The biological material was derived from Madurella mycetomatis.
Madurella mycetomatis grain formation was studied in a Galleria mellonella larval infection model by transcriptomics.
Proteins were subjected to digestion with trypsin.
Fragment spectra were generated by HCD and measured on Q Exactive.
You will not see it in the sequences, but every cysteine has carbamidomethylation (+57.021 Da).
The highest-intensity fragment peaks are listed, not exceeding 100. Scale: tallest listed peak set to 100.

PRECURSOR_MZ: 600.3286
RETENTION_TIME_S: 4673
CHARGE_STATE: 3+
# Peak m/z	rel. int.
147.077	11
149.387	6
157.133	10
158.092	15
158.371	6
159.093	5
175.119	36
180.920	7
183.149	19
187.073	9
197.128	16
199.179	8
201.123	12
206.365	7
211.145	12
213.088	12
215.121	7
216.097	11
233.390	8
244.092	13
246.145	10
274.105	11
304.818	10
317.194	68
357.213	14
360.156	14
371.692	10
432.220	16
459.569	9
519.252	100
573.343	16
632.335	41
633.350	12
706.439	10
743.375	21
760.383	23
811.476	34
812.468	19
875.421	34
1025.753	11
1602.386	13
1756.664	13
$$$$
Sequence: KLDIMPLLDQISDAAR
Match confidence: very high, 99%
Mass error: -1.1 ppm
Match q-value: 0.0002
Ions assigned: 158.092 [y1-17], 175.119 [y1], 183.149 [internal PL-28], 187.073 [internal DA], 201.123 [internal IS], 211.145 [internal PL], 216.097 [internal DQ-28], 244.092 [internal DQ], 274.105 [internal SDA], 317.194 [y3], 357.213 [b3], 360.156 [internal DIM], 371.692 [y7-18^2], 432.220 [y4], 519.252 [y5], 632.335 [y6], 743.375 [y7-17], 811.476 [b7], 875.421 [y8]